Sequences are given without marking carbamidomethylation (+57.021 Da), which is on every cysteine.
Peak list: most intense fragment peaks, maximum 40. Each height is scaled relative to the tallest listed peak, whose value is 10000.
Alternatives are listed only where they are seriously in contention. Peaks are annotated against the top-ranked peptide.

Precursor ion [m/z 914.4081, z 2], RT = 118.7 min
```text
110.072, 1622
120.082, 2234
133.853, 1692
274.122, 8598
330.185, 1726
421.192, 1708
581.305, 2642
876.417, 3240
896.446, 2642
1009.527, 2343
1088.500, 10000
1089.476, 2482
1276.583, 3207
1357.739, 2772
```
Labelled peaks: y8 at 876.417 | y10 at 1088.500 | y12 at 1276.583 | b2 at 274.122 | b3 at 421.192 | imm(F) at 120.082
Possible peptides:
1) LCFMSTPDGENCGLVK: 90%
Modifications: only the fixed ones
Chemical formula: C76H122N20O26S3
Backbone bonds with an ion: 5 of 15
Stretches of unproven order: L1-C2, S5-T6, P7-D8, G9-K16

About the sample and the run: Proteolysis: trypsin. The peptides were measured on Q Exactive.